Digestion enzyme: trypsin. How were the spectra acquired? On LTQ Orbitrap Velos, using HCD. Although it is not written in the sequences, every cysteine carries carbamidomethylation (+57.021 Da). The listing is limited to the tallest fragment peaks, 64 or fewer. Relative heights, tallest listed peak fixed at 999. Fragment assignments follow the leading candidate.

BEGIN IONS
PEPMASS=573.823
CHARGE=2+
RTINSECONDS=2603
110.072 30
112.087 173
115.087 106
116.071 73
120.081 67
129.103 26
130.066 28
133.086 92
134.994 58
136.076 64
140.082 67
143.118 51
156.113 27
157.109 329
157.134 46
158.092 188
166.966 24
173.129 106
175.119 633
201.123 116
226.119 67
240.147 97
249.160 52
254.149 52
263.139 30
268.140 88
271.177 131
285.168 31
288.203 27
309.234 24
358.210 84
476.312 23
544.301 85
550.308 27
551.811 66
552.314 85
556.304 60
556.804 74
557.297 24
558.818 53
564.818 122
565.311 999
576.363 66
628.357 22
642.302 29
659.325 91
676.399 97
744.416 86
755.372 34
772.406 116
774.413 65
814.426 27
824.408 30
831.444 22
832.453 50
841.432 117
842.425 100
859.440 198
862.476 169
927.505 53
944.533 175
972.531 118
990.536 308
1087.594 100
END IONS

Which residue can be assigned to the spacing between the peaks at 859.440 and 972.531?
The residue mass of leucine or isoleucine (L/I) is 113.084, which matches the gap of 113.091.

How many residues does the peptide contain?
Peptide length = 9 residues.

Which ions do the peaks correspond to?
112.087 imm(R-NH3) | 157.109 y1-H2O | 158.092 y1-NH3 | 173.129 internal SL-CO | 175.119 y1 | 201.123 internal SL | 268.140 b2-NH3 | 271.177 y2-NH3 | 285.168 b2 | 288.203 y2 | 358.210 y3-NH3 | 564.818 precursor-H2O^2+ | 565.311 precursor-NH3^2+ | 642.302 b5-NH3 | 659.325 b5 | 676.399 y6 | 744.416 a6 | 772.406 b6 | 831.444 a7 | 841.432 b7-H2O | 842.425 b7-NH3 | 859.440 b7 | 862.476 y7 | 944.533 a8 | 972.531 b8 | 990.536 y8

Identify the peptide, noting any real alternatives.
1. RQWTSLSLR	99%

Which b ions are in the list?
b2, b5, b6, b7 and b8.

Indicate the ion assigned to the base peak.
m/z 565.311 is labelled precursor-NH3^2+, which refers to the whole peptide after loss of ammonia.